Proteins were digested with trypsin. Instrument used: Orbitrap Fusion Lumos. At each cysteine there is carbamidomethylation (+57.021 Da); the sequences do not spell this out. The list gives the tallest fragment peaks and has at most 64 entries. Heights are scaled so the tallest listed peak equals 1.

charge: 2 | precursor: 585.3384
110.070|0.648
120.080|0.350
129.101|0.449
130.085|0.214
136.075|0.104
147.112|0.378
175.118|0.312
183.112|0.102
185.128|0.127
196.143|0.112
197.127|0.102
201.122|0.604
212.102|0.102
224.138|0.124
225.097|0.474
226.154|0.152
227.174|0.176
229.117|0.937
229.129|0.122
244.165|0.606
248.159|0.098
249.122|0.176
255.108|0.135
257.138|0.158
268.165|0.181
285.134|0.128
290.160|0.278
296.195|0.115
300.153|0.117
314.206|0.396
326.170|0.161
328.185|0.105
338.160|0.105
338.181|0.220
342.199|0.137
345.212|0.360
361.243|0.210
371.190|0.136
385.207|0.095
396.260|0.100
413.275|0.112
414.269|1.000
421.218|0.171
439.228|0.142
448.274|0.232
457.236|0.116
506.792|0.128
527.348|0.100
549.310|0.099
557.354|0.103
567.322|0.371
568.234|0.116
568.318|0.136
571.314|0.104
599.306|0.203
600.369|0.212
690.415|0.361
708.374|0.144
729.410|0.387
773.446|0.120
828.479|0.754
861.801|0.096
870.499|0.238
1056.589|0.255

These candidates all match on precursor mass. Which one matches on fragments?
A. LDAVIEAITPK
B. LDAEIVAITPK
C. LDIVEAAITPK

C; LDIVEAAITPK. The matched b and y ions number 6 for A, 6 for B and 9 for C.

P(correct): 99%
Peak annotations:
y1-H2O 129.101
y1-NH3 130.085
y1 147.112
a2 201.122
y2-H2O 226.154
b2 229.117
y2 244.165
VEA internal 300.153
a3 314.206
y3-NH3 328.185
b3 342.199
y3 345.212
VEAA internal 371.190
EAAI internal 385.207
y6 600.369
y7 729.410
y8 828.479
y10 1056.589